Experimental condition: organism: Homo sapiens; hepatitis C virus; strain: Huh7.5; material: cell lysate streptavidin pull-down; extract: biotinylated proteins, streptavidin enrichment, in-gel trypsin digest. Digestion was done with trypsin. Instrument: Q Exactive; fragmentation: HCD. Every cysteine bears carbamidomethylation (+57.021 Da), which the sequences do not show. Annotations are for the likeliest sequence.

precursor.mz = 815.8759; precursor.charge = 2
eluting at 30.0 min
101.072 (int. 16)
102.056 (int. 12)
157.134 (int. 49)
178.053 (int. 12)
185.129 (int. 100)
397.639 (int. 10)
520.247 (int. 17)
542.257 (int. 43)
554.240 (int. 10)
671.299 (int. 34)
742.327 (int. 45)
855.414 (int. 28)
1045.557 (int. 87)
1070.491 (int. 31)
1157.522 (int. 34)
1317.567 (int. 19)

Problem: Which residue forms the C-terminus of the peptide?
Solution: Lysine [K].

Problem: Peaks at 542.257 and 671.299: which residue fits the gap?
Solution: Subtraction gives 129.042, which matches the residue mass of glutamate (E) (129.043).

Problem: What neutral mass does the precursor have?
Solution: By the relation M = (m/z − 1.00728) × 2, M is 1629.737 Da.

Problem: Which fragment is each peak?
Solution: 542.26 = y4; 671.30 = y5 +E; 742.33 = y6 +A; 855.41 = y7 +L; 1070.49 = y9 +SQ; 1157.52 = y10 +S; 1317.57 = y11 +C; 185.13 = b2 +IA; 157.13 = a2; 101.07 = Q immonium; 102.06 = E immonium

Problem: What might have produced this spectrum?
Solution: {"IAECSSQLAEEEEK(+8)": "99%"}

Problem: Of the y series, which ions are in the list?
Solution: y4, y5, y6, y7, y9, y10 and y11.

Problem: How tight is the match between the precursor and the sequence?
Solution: The theoretical value, m/z 815.8714, yields a relative error of +5.5 ppm.